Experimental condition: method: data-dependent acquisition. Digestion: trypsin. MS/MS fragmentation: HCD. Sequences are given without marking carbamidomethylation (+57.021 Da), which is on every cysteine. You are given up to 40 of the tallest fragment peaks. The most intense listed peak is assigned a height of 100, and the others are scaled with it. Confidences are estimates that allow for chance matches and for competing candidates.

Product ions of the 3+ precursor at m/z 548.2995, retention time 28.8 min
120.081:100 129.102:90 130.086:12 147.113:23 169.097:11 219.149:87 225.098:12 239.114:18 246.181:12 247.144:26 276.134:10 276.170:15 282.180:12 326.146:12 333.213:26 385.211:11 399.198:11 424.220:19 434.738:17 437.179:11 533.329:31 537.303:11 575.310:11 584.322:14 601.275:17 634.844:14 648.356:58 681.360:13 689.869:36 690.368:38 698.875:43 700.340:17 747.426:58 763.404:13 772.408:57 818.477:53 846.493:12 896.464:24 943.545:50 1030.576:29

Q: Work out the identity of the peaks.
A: y1 (147.113), y2 (246.181), y3 (333.213), y5 (533.329), y6 (648.356), y7 (747.426), y8 (846.493), y9 (943.545), y10 (1030.576), y11^2+ (584.322), y12^2+ (634.844), y13^2+ (698.875), y14^2+ (772.408), b2 (247.144), b6 (700.340), b7^2+ (399.198), b8 (896.464), y1-H2O (129.102), y1-NH3 (130.086), y13-H2O^2+ (689.869), y13-NH3^2+ (690.368), y14-H2O^2+ (763.404), a2 (219.149), internal-HS (225.098), internal-TH (239.114), internal-FQ (276.134), internal-THS (326.146), imm. F (120.081)

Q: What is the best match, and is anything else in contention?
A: VFQTHSPVVDSISVK (secure)

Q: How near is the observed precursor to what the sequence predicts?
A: Against the calculated m/z of 548.2982, the error is +2.5 ppm.

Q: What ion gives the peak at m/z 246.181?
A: m/z 246.181 is assigned as y2, that is, the last 2 residues (VK), charge 1+.